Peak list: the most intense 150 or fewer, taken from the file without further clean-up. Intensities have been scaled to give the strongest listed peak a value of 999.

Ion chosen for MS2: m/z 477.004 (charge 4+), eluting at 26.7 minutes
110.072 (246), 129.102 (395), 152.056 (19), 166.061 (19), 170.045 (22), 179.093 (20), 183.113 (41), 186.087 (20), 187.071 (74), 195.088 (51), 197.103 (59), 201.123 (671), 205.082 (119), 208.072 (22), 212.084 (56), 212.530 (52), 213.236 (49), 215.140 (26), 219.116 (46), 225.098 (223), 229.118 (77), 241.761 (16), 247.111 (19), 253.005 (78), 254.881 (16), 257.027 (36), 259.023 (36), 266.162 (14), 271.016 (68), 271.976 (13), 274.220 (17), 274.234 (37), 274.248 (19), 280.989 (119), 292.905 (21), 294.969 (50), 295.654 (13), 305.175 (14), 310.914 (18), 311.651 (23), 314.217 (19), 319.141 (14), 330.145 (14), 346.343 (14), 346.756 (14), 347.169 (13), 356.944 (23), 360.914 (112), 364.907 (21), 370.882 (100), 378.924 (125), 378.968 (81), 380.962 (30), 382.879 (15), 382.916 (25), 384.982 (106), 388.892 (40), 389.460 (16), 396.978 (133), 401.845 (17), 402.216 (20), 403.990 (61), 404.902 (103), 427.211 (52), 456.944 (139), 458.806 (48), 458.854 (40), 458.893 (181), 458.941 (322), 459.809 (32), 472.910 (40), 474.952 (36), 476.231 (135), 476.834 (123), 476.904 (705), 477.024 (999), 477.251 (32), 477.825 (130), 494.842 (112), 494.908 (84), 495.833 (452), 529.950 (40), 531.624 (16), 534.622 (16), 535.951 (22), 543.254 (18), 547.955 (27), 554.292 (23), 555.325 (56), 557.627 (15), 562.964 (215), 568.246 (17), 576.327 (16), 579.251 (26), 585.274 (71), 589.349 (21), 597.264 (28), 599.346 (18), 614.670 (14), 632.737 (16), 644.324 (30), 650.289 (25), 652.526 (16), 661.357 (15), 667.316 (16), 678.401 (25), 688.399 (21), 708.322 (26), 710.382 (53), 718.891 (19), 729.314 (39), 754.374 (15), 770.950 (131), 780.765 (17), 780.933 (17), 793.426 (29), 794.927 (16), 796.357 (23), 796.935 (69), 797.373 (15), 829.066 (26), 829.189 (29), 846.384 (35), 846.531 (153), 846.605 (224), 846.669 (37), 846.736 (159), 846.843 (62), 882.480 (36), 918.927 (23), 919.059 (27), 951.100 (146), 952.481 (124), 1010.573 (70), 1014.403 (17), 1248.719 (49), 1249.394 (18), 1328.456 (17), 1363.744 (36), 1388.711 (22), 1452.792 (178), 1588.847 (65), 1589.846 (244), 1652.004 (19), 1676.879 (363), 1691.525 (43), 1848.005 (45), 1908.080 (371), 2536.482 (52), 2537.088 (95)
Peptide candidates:
  DLSHGSAQVKGHGKKVADA [0.99]
PTMs: none; Chemical formula: C80H133N27O27; Share of listed intensity explained: 19%; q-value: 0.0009; From protein: Hemoglobin subunit alpha (HBA1, P69905); Organism: Homo sapiens; Neutral mass: 1903.987 Da; Order not fixed by the main ion series: D1-L2, G5-S6, A7-Q8, G11-H12, G13-A17, D18-A19
Identified fragments: 205.082 is y2, 688.399 is y7, 882.480 is y9, 1010.573 is y10, 555.325 is y11^2, 1452.792 is y15, 1589.846 is y16, 1676.879 is y17, 229.118 is b2, 597.264 is b6, 796.357 is b8, 187.071 is y2-18, 579.251 is b6-18, 650.289 is b7-18, 201.123 is a2, 314.217 is int(GKK), 110.072 is immonium H

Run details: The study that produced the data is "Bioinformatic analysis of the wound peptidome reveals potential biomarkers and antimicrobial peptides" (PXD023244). The specimen is from Homo sapiens. Wound fluid mixed with 8 M urea plus RapiGest, 30 kDa cut-off filtration, filtrate peptides analysed by C18 nanoLC-MS/MS on Orbitrap Fusion or Q Exactive HF-X, top-20 data-dependent acquisition, label free. Recorded for this sample: material: wound fluid; method: Q Exactive HF-X, label free, data-dependent acquisition. The samples were not digested with a protease.